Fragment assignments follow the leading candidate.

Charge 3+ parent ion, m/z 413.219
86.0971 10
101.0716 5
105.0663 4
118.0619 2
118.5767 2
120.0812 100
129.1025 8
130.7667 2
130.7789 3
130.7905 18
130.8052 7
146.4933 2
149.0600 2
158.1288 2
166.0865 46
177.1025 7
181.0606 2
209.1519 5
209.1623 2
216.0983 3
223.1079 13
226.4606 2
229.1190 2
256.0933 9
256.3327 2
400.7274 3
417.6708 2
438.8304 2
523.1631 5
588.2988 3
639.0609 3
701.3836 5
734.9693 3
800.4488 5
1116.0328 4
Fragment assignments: 86.0971 -> imm. L/I, 101.0716 -> imm. Q, 120.0812 -> imm. F, 166.0865 -> y(1), 216.0983 -> internal SQ, 223.1079 -> y(2), 229.1190 -> internal DL, 400.7274 -> b(7)²⁺, 588.2988 -> b(5), 701.3836 -> b(6), 800.4488 -> b(7)
Plausible peptides:
1) KSKEDLVSQGF: confident, 99%
PTMs: none
Chemical formula: C54H88N14O19
Monoisotopic mass: 1236.6350 Da
Taxon: Homo sapiens
Measured neutral mass: 1236.635 Da

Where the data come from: This sample is of Homo sapiens origin. Sample conditions: material: leukemic blasts; clinical group: acute myeloid leukemia; extract: MHC class I peptides. Protease treatment was omitted before the peptides were measured. Measured on Q Exactive HF.